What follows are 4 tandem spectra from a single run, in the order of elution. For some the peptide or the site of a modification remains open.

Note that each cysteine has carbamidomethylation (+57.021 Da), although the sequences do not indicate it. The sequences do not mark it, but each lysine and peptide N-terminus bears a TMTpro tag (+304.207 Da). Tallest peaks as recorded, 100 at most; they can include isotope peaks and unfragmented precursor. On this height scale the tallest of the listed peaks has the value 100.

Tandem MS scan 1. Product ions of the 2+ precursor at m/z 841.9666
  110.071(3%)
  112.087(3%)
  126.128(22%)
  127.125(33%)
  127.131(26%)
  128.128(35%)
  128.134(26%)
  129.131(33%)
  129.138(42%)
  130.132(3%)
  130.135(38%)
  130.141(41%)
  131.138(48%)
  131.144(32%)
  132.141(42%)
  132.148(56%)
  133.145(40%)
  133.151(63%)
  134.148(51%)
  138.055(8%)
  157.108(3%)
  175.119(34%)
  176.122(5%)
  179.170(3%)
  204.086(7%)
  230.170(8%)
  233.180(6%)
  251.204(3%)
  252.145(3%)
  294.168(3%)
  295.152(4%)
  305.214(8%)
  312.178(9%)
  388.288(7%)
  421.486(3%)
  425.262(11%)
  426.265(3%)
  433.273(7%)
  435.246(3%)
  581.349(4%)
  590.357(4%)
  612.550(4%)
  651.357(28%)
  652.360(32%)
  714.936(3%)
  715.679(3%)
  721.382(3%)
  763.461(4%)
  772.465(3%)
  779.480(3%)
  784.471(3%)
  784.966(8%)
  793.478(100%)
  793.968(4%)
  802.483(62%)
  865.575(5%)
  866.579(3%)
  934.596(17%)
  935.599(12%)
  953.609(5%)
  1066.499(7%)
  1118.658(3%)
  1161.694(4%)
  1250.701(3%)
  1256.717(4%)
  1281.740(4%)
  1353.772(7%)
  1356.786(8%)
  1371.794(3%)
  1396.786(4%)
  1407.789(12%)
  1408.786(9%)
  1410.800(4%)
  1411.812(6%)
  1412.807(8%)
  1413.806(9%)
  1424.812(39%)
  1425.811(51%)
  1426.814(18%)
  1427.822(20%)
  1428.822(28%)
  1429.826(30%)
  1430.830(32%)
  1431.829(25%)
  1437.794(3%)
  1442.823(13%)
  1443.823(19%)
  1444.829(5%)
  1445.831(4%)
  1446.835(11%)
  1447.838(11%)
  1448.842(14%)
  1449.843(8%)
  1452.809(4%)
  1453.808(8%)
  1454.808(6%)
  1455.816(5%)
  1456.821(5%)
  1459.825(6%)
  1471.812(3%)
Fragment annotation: 175.119 y1, 312.178 y2, 425.262 y3, 651.357 y5, 433.273 b1, 865.575 b2, 157.108 y1-H2O, 294.168 y2-H2O, 295.152 y2-NH3, 934.596 b3-H3PO4, 110.071 Imm-H, 112.087 Imm-R-NH3, 305.214 intact tag, 126.128 tag reporter, 127.125 tag reporter, 127.131 tag reporter, 128.128 tag reporter, 128.134 tag reporter, 129.131 tag reporter, 129.138 tag reporter, 130.132 tag reporter, 130.135 tag reporter, 130.141 tag reporter, 131.138 tag reporter, 131.144 tag reporter, 132.141 tag reporter, 132.148 tag reporter, 133.145 tag reporter, 133.151 tag reporter, 134.148 tag reporter, 176.122 y1 isotope, 426.265 y3 isotope, 866.579 b2 isotope, 935.599 b3-H3PO4 isotope
Putative peptide: QKS[Phospho]PEIHR 90%
Mass error: +1.5 ppm; Explained intensity: 51%; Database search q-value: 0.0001; Protein's organism: Homo sapiens; Neutral mass: 1681.919 Da; Order taken from the database: P4-E5

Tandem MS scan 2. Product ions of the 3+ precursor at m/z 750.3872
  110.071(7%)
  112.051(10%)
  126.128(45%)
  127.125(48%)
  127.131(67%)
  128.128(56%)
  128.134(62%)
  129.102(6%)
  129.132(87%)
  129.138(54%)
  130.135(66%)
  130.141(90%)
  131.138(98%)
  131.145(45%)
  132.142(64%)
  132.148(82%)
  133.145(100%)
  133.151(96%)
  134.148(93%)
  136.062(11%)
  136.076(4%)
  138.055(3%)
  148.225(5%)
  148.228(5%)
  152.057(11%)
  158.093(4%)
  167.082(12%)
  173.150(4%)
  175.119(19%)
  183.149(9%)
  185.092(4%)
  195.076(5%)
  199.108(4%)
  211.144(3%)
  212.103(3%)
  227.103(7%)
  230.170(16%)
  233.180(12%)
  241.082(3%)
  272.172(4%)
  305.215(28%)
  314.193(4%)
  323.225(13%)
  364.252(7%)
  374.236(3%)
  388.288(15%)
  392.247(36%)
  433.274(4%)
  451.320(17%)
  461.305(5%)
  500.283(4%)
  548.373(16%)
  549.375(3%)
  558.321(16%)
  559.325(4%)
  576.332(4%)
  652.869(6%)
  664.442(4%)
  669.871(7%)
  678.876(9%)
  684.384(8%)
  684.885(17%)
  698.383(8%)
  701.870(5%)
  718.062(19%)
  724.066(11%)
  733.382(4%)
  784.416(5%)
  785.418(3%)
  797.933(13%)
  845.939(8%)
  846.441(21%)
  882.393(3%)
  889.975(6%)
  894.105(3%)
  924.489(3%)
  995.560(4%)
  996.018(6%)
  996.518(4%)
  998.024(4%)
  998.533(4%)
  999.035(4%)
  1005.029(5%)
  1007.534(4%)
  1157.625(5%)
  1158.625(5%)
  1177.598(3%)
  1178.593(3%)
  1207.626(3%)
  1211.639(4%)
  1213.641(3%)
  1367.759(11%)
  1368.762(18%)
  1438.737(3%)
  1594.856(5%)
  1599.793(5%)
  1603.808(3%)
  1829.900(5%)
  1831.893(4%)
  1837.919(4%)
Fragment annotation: 175.119 y1, 664.442 y3, 1157.625 y7, 1367.759 y9, 684.384 y9 2+, 392.247 b1, 882.393 b5, 158.093 y1-NH3, 558.321 b3-H3PO4, 784.416 b5-H3PO4, 364.252 a1, 461.305 a2, 136.076 Imm-Y, 305.215 intact tag, 126.128 tag reporter, 127.125 tag reporter, 127.131 tag reporter, 128.128 tag reporter, 128.134 tag reporter, 129.132 tag reporter, 129.138 tag reporter, 130.135 tag reporter, 130.141 tag reporter, 131.138 tag reporter, 131.145 tag reporter, 132.142 tag reporter, 132.148 tag reporter, 133.145 tag reporter, 133.151 tag reporter, 134.148 tag reporter, 559.325 b3-H3PO4 isotope, 785.418 b5-H3PO4 isotope, 1158.625 y7 isotope, 1368.762 y9 isotope
Putative peptide: SPS[Phospho]PEPIYNSEGKR 90%
Mass error: +0.5 ppm; Explained intensity: 75%; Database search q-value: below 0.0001; Protein's organism: Homo sapiens; Neutral mass: 2248.140 Da; Order taken from the database: P2-E5, P6-I7, Y8-E11, G12-K13

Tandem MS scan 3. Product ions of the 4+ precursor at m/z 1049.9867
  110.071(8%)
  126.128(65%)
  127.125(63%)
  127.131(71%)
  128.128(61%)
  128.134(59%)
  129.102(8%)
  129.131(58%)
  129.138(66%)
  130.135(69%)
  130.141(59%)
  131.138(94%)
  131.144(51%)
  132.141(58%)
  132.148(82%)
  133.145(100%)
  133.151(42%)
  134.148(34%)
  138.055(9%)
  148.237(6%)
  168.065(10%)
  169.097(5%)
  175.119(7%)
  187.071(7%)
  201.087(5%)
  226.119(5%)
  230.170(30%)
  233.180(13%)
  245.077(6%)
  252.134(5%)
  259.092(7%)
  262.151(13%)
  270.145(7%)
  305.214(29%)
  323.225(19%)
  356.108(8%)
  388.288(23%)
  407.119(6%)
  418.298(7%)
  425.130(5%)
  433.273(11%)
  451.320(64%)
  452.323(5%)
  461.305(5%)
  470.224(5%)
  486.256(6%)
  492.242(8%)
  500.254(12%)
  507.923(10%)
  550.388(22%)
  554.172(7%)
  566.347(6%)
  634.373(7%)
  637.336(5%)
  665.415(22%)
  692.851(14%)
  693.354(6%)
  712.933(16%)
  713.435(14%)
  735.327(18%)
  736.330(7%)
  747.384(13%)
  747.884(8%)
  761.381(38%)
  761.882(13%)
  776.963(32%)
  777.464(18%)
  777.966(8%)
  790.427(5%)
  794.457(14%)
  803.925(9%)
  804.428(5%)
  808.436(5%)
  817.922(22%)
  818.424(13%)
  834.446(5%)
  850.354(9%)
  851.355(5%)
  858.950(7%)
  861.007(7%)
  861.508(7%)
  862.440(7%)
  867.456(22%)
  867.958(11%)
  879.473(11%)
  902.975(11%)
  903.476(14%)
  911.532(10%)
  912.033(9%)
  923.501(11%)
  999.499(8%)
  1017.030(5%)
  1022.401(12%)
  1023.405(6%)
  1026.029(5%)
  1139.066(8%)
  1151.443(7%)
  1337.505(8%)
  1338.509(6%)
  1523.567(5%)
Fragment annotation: 175.119 y1, 262.151 y2, 492.242 y4, 735.327 y7, 850.354 y8, 1022.401 y10, 1151.443 y11, 1337.505 y13, 1523.567 y15, 418.298 b1, 634.373 b3, 808.436 b5, 879.473 b6, 712.933 b8 2+, 776.963 b9 2+, 861.007 b11 2+, 911.532 b12 2+, 790.427 b5-H2O, 252.134 int. PAT-H2O, 270.145 int. PAT, 470.224 int. PTAAE, 305.214 intact tag, 126.128 tag reporter, 127.125 tag reporter, 127.131 tag reporter, 128.128 tag reporter, 128.134 tag reporter, 129.131 tag reporter, 129.138 tag reporter, 130.135 tag reporter, 130.141 tag reporter, 131.138 tag reporter, 131.144 tag reporter, 132.141 tag reporter, 132.148 tag reporter, 133.145 tag reporter, 133.151 tag reporter, 134.148 tag reporter, 713.435 b8 2+ isotope, 736.330 y7 isotope, 777.464 b9 2+ isotope, 777.966 b9 2+ 2nd isotope, 851.355 y8 isotope, 861.508 b11 2+ isotope, 912.033 b12 2+ isotope, 1023.405 y10 isotope, 1338.509 y13 isotope
Putative peptide: LSESSALKQPATPTAAES[Phospho]SEGEGEEGDDGGETESR 35%; alternatively LSESSALKQPATPTAAESS[Phospho]EGEGEEGDDGGETESR 30%; alternatively LSESSALKQPATPT[Phospho]AAESSEGEGEEGDDGGETESR 20%; alternatively LSESSALKQPAT[Phospho]PTAAESSEGEGEEGDDGGETESR 10%
The peaks do not settle the modification site.
Protein's organism: Homo sapiens; Neutral mass: 4195.918 Da

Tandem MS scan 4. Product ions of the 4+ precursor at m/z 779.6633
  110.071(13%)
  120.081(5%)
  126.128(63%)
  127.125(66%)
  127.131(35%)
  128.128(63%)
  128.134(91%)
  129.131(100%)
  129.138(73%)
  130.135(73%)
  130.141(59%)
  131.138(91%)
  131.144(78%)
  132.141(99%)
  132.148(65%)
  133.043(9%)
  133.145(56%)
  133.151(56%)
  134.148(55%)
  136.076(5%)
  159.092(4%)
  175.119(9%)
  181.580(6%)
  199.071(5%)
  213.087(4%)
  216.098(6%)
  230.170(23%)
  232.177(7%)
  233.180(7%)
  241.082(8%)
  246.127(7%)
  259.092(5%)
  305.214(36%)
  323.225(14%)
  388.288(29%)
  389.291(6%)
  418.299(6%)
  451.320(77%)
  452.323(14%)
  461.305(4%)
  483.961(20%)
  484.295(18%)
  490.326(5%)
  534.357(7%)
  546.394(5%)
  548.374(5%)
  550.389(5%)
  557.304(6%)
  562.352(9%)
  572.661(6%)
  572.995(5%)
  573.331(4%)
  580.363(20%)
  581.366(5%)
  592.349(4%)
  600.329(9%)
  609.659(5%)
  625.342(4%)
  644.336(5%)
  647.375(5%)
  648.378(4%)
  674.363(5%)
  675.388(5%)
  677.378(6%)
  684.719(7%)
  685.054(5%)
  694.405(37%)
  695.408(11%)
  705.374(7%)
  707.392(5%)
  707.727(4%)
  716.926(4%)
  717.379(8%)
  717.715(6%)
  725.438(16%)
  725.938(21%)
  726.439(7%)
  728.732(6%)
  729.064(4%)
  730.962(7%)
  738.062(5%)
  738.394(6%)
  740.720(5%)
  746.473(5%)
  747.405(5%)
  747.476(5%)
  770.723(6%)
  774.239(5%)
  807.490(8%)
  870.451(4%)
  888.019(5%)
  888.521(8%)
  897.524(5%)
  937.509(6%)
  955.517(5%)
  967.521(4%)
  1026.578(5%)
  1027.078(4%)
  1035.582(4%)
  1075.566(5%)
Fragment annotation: 451.320 y1, 580.363 y2, 694.405 y3, 807.490 y4, 967.521 y5, 418.299 b1, 490.326 b3 2+, 562.352 y2-H2O, 677.378 y3-NH3, 725.438 b8-H3PO4 2+, 888.019 b11-H3PO4 2+, 120.081 Imm-F, 133.043 Imm-C(cam), 305.214 intact tag, 126.128 tag reporter, 127.125 tag reporter, 127.131 tag reporter, 128.128 tag reporter, 128.134 tag reporter, 129.131 tag reporter, 129.138 tag reporter, 130.135 tag reporter, 130.141 tag reporter, 131.138 tag reporter, 131.144 tag reporter, 132.141 tag reporter, 132.148 tag reporter, 133.145 tag reporter, 133.151 tag reporter, 134.148 tag reporter, 452.323 y1 isotope, 581.366 y2 isotope, 695.408 y3 isotope, 725.938 b8-H3PO4 2+ isotope, 726.439 b8-H3PO4 2+ 2nd isotope, 888.521 b11-H3PO4 2+ isotope
Putative peptide: LKEASRSS[Phospho]PVEFECINEK 75%; alternatively LKEASRS[Phospho]SPVEFECINEK 10%; alternatively LKEAS[Phospho]RSSPVEFECINEK 10%
The peaks do not settle the modification site.
Protein's organism: Homo sapiens; Neutral mass: 3114.624 Da

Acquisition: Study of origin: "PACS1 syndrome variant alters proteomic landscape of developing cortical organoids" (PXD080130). The specimen is from Homo sapiens. Proteolysis was carried out with trypsin. Run on Orbitrap Fusion Lumos, fragmented with HCD.